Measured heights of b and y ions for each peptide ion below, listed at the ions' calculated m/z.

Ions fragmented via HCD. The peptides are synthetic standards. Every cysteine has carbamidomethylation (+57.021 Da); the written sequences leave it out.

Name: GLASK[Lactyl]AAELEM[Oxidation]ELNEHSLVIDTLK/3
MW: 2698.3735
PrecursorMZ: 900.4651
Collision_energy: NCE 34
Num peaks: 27
147.113 567 y1
171.113 999 b2
242.150 655 b3
260.197 258 y2
329.182 407 b4
361.245 570 y3
476.271 540 y4
529.298 155 b5
589.356 579 y5
688.424 331 y6
755.909 110 y13++
800.415 104 b8
801.508 151 y7
829.427 202 y14++
888.540 361 y8
893.948 229 y15++
950.490 371 y16++
1015.012 186 y17++
1025.599 467 y9
1042.542 265 b10
1050.530 330 y18++
1086.049 330 y19++
1154.642 278 y10
1229.623 162 y21++
1268.684 502 y11
1381.769 419 y12
1510.811 214 y13

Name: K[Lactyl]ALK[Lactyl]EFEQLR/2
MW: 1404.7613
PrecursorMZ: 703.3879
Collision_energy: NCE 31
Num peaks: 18
175.119 999 y1
272.160 590 b2
288.203 82 y2
385.245 343 b3
416.262 177 y3
431.239 35 b6++
511.269 42 y7++
545.304 61 y4
567.811 64 y8++
585.361 44 b4
603.330 8 y9++
692.373 225 y5
821.415 425 y6
861.472 31 b6
990.514 22 b7
1021.531 434 y7
1134.615 338 y8
1205.652 96 y9

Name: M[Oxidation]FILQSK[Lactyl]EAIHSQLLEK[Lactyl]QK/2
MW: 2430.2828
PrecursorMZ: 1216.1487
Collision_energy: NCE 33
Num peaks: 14
295.111 456 b2
408.195 999 b3
475.287 237 y3
521.279 110 b4
604.330 116 y4
717.414 146 y5
958.557 92 y7
1045.589 159 y8
1182.648 479 y9
1249.650 121 b10
1295.732 128 y10
1366.769 126 y11
1495.812 135 y12
1782.960 177 y14